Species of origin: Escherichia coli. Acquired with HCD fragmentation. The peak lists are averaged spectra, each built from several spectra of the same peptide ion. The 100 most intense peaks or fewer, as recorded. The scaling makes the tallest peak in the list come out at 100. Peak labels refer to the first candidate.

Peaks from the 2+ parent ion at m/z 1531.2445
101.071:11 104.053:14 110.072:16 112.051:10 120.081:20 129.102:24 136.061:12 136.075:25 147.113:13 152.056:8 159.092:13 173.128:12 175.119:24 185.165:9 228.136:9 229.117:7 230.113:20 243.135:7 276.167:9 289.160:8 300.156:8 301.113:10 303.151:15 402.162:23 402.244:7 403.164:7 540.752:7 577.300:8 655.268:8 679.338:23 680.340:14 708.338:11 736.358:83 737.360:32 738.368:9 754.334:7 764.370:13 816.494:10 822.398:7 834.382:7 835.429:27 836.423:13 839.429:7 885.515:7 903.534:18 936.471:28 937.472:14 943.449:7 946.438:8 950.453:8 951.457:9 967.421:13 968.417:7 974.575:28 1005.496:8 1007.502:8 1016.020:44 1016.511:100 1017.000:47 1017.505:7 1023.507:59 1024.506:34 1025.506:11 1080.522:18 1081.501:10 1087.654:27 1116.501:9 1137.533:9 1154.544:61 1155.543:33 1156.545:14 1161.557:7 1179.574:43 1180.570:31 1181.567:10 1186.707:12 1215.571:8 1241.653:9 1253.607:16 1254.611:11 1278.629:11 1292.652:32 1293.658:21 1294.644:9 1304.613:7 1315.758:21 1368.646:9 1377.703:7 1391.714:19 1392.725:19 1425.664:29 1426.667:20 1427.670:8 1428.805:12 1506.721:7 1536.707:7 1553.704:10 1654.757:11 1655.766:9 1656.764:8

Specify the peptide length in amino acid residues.
It contains 29 residues.

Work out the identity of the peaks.
175.119 -> y1; 276.167 -> y2; 679.338 -> y6; 736.358 -> y7; 835.429 -> y8; 936.471 -> y9; 1023.507 -> y10; 577.300 -> b5; 708.338 -> b6; 967.421 -> b9; 1179.574 -> b11; 1292.652 -> b12; 1391.714 -> b13; 839.429 -> b16²⁺; 1005.496 -> y10-H2O; 834.382 -> b8-H2O; 1161.557 -> b11-H2O; 680.340 -> a6; 301.113 -> internal QGD; 402.162 -> internal TQGD; 101.071 -> Imm-Q; 104.053 -> Imm-M; 136.075 -> Imm-Y; 403.164 -> internal TQGD+i; 737.360 -> y7+i; 738.368 -> y7+2i; 836.423 -> y8+i; 937.472 -> y9+i; 968.417 -> b9+i; 1024.506 -> y10+i; 1025.506 -> y10+2i; 1180.570 -> b11+i; 1181.567 -> b11+2i; 1293.658 -> b12+i; 1294.644 -> b12+2i; 1392.725 -> b13+i

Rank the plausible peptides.
DKGYLMSGDLVIVTQGDVM(ox)STVGSTNTTR
Confidence: 98%
Next best: none close

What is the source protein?
Pyruvate kinase II (pykA, P21599), residues 447 to 475.

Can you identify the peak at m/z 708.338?
Peak at m/z 708.338, assigned b6: the first 6 residues (DKGYLM), charge 1+.

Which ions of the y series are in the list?
y1, y2, y6, y7, y8, y9 and y10.